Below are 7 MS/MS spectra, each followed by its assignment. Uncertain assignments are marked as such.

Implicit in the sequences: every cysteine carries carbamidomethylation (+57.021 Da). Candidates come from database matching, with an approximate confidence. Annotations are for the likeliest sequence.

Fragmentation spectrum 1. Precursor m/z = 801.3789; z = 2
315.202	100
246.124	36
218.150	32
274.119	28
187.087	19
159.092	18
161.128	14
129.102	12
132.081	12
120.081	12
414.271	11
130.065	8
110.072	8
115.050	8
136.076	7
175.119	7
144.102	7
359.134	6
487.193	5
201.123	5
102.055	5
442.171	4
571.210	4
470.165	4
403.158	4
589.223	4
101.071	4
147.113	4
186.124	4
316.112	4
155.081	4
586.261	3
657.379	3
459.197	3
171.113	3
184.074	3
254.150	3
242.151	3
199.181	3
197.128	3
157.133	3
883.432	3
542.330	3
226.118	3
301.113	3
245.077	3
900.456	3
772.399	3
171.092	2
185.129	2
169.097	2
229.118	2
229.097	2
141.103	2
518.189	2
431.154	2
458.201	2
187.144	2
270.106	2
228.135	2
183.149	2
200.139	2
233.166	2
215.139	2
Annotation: -
Leading candidate: no reliable match

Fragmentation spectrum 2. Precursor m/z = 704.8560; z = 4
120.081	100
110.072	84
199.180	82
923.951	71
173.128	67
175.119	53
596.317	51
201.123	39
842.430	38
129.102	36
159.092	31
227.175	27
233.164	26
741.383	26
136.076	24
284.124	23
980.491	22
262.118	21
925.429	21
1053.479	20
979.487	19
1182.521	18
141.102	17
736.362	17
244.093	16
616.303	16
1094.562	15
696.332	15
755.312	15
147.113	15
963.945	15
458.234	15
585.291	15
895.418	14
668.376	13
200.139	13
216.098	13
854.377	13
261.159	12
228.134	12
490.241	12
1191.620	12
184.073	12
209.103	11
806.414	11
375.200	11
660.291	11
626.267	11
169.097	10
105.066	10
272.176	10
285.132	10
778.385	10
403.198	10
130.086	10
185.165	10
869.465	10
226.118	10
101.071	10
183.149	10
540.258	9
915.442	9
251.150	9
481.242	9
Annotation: 175.119 y1, 626.267 y4, 755.312 y5, 854.377 y6, 925.429 y7, 1053.479 y8, 1182.521 y9, 660.291 y10²⁺, 895.418 y15²⁺, 963.945 y16²⁺, 227.175 b2, 199.180 a2, 375.200 int. LFN, 101.071 imm. Q, 110.072 imm. H, 120.081 imm. F, 136.076 imm. Y
Leading candidate: ILFNMGVIHATLGQHEQAVECYQR as its M+2 isotope
Confidence: 0.85

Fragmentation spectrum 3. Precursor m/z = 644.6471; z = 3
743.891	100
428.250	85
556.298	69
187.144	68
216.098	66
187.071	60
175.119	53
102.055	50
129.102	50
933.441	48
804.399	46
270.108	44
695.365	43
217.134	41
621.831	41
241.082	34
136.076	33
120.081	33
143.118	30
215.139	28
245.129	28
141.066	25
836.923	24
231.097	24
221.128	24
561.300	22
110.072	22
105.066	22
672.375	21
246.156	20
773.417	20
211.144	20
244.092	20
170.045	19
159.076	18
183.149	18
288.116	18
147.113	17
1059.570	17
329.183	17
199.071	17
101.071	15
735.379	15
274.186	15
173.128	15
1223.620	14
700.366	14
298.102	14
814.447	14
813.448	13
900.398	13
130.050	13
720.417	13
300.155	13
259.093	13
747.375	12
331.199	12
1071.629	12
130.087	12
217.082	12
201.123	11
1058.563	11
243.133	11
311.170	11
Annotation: 175.119 y1, 621.831 y11²⁺, 695.365 y12²⁺, 743.891 y13²⁺, 836.923 y15²⁺, 259.093 b2, 735.379 y13-NH3²⁺, 241.082 b2-H2O, 298.102 b3-H2O, 102.055 a1, 231.097 a2, 288.116 a3, 120.081 imm. F
Leading candidate: EEGEPFGNEALELANRR as its M+1 isotope
Confidence: 0.90

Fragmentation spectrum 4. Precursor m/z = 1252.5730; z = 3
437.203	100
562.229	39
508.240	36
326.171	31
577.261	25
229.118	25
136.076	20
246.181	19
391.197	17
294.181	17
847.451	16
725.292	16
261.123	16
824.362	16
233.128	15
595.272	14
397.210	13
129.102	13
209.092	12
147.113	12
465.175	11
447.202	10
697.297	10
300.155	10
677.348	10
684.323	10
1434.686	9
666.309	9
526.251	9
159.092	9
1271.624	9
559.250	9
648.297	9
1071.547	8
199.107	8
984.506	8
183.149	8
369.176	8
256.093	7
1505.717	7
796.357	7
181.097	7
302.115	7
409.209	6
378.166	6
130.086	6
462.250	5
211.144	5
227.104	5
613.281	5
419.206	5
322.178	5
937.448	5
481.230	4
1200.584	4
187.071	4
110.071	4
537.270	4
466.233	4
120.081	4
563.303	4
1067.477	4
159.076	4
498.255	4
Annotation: 147.113 y1, 246.181 y2, 462.250 y4, 563.303 y5, 677.348 y6, 847.451 y8, 984.506 y9, 1071.547 y10, 1200.584 y11, 1271.624 y12, 1434.686 y13, 1505.717 y14, 1067.477 y21²⁺, 227.104 b2, 526.251 b5, 613.281 b6, 684.323 b7, 129.102 y1-H2O, 130.086 y1-NH3, 209.092 b2-H2O, 322.178 b3-H2O, 437.203 b4-H2O, 508.240 b5-H2O, 595.272 b6-H2O, 666.309 b7-H2O, 199.107 a2, 498.255 a5, 159.076 int. AS, 183.149 int. PL-CO, 187.071 int. DA, 211.144 int. PL, 229.118 int. LD, 233.128 int. PY-CO, 261.123 int. PY, 300.155 int. LDA, 302.115 int. WD, 326.171 int. PLD, 378.166 int. DYV, 397.210 int. PLDA, 447.202 int. PYW, 465.175 int. YWD, 562.229 int. PYWD, 725.292 int. PYWDY, 824.362 int. PYWDYV, 110.071 imm. H, 136.076 imm. Y, 159.092 imm. W
Leading candidate: EPLDASAPYWDYVIGNEGEAAAYAESHGLNTTDVK as its M+2 isotope
Confidence: 0.65
Close rivals: EPLDASAPYWDYVIGN(deam)EGEAAAYAESHGLNTTDVK as its M+1 isotope - 0.30
A deamidated peptide is hard to tell from a heavier isotope of the unmodified one.

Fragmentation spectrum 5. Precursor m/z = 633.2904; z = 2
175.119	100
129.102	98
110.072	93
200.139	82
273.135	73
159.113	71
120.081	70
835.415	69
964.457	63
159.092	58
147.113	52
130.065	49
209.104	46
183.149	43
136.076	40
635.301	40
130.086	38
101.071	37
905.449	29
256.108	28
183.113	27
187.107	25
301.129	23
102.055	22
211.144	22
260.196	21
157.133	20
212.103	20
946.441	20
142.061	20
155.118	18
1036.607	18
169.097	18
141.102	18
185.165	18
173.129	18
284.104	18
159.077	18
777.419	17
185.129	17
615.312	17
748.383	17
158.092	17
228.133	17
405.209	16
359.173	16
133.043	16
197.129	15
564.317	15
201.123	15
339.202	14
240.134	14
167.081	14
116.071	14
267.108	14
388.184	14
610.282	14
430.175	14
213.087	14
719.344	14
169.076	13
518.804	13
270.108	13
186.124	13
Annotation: 175.119 y1, 405.209 y3, 635.301 y5, 748.383 y6, 835.415 y7, 964.457 y8, 301.129 b2, 430.175 b3, 158.092 y1-NH3, 388.184 y3-NH3, 946.441 y8-H2O, 284.104 b2-NH3, 273.135 a2, 102.055 imm. E, 159.092 imm. W
Leading candidate: NWESLTETER as its M+1 isotope
Confidence: 0.99

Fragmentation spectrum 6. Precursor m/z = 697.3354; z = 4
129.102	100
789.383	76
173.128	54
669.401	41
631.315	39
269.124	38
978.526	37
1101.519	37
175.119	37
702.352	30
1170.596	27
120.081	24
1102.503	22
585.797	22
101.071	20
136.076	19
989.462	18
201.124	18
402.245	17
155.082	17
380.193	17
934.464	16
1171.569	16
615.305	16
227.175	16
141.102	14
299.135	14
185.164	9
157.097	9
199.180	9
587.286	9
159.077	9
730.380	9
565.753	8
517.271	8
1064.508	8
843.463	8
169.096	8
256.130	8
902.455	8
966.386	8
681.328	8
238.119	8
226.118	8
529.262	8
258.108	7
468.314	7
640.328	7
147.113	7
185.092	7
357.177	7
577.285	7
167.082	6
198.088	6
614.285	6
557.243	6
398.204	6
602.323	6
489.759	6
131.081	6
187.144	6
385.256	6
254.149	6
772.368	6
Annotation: 175.119 y1, 402.245 y3, 517.271 y4, 631.315 y5, 702.352 y6, 789.383 y7, 1170.596 y11, 585.797 y11²⁺, 185.092 b2, 256.130 b3, 357.177 b4, 529.262 b6, 614.285 y5-NH3, 577.285 y11-NH3²⁺, 167.082 b2-H2O, 238.119 b3-H2O, 157.097 a2, 226.118 int. APG, 269.124 int. PGN
Leading candidate: PSATTASTNGANGASASPAPGNLSANDNIR as its M+2 isotope
Confidence: 0.75
Close rivals: PSATTASTNGAN(deam)GASASPAPGNLSANDNIR as its M+1 isotope - 0.10; PSATTASTN(deam)GANGASASPAPGNLSANDNIR as its M+1 isotope - 0.05
A deamidated peptide is hard to tell from a heavier isotope of the unmodified one.

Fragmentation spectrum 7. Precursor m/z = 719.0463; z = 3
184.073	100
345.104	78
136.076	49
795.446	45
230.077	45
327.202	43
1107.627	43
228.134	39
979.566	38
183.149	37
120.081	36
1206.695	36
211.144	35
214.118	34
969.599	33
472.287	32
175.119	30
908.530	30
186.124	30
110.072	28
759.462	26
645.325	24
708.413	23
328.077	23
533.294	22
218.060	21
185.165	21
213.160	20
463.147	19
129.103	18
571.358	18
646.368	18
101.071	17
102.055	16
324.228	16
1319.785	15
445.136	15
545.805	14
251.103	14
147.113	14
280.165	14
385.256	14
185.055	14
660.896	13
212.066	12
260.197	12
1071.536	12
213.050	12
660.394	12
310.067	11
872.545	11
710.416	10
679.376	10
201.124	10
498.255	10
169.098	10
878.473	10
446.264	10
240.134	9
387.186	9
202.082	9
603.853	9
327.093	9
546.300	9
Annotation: 175.119 y1, 385.256 y3, 472.287 y4, 571.358 y5, 708.413 y6, 795.446 y7, 908.530 y8, 979.566 y9, 1107.627 y10, 1206.695 y11, 603.853 y11²⁺, 1319.785 y12, 660.394 y12²⁺, 230.077 b2, 345.104 b3, 228.134 y4-NH3²⁺, 545.805 y10-NH3²⁺, 212.066 b2-H2O, 213.050 b2-NH3, 327.093 b3-H2O, 328.077 b3-NH3, 202.082 a2, 183.149 int. PL-CO, 185.165 int. VI-CO, 201.124 int. LS, 211.144 int. PL, 213.160 int. VI, 101.071 imm. Q, 110.072 imm. H, 136.076 imm. Y, 660.896 y12²⁺+i
Leading candidate: DNDYLN(deam)VIVQALSHVSPLR as its M+1 isotope
Confidence: 0.60
Close rivals: DNDYLNVIVQALSHVSPLR as its M+2 isotope - 0.30
A deamidated peptide is hard to tell from a heavier isotope of the unmodified one.

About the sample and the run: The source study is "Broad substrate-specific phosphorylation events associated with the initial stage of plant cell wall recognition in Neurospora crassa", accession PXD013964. This one is from Neurospora crassa. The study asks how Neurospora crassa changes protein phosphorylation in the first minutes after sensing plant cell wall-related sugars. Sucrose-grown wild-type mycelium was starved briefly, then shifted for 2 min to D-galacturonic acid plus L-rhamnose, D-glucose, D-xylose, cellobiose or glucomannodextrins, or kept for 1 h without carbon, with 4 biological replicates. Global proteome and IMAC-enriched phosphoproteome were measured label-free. Sample conditions: strain: FGSC 2489; genotype: wild type; medium: Vogel's salts, pre-grown on 2% sucrose; treatment: glucomannodextrins; dose: 2 mM; time: 2 minute. Proteolytic enzyme: trypsin. Instrument | Q Exactive.